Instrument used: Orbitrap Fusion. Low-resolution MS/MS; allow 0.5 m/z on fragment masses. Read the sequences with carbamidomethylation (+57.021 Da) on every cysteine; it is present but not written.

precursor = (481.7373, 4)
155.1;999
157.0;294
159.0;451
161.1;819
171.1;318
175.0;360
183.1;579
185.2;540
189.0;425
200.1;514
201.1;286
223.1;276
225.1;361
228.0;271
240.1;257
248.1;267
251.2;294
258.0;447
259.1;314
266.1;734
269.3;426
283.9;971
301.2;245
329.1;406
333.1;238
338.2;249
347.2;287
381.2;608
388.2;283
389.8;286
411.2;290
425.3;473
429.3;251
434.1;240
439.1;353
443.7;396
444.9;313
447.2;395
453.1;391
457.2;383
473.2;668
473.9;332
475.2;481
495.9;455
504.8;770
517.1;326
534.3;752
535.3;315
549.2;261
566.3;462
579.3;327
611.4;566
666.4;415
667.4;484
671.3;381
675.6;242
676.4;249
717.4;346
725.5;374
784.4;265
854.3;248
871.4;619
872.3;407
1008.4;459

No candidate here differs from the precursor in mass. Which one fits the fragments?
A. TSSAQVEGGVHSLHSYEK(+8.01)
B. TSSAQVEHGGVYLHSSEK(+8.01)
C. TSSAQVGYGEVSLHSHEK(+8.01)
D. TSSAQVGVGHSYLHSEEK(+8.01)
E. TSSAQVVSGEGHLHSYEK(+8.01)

TSSAQVEGGVHSLHSYEK(+8.01), listed as A. In terms of matched b and y ions, the counts are 16 for A, 10 for B, 10 for C, 11 for D and 12 for E.

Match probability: 99%
Peak identities:
- 155.1: y1
- 447.2: y3
- 534.3: y4
- 671.3: y5
- 784.4: y6
- 871.4: y7
- 1008.4: y8
- 611.4: y11++
- 675.6: y12++
- 725.5: y13++
- 189.0: b2
- 347.2: b4
- 475.2: b5
- 854.3: y7-NH3
- 329.1: b4-H2O
- 457.2: b5-H2O
- 161.1: a2
- 248.1: a3
- 535.3: y4 isotope
- 872.3: y7 isotope